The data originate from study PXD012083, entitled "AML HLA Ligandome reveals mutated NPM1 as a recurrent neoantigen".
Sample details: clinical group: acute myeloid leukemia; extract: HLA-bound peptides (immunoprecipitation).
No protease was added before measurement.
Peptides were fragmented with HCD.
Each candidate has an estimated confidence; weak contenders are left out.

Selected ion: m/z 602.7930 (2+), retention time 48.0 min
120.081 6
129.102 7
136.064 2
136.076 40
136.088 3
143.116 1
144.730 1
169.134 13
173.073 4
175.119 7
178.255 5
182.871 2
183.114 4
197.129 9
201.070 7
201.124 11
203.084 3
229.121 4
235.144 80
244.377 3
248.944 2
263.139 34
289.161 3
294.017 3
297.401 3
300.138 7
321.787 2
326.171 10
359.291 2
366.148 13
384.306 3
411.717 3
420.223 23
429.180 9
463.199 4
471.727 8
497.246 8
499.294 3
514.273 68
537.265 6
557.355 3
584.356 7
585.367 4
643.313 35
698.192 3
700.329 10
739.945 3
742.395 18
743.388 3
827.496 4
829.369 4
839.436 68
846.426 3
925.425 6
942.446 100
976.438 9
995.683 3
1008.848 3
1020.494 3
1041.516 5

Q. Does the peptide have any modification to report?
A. Modifications to report: none.

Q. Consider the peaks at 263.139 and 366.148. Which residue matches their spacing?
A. The observed gap, 103.009, agrees with the residue mass of cysteine (C), 103.009.

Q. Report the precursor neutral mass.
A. In daltons, 1203.571, from (m/z − 1.00728) × 2.

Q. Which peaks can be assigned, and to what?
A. 942.446 -> y8 | 235.144 -> a2 | 839.436 -> y7 | 514.273 -> y4 | 136.076 -> immonium Y | 643.313 -> y5 | 263.139 -> b2 | 420.223 -> y7²⁺ | 169.134 -> int PV-CO | 366.148 -> b3 | 326.171 -> int PVE | 429.180 -> int CPVE | 197.129 -> int PV | 497.246 -> y4-NH3 | 471.727 -> y8²⁺ | 300.138 -> int VCP | 175.119 -> y1 | 201.070 -> int CP | 925.425 -> y8-NH3 | 1041.516 -> y9 | 173.073 -> int CP-CO | 463.199 -> b4 | 203.084 -> int VC | 289.161 -> y2

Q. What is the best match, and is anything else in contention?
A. YVCPVEPQNR
Probability correct: 99%
Not ruled out: n/a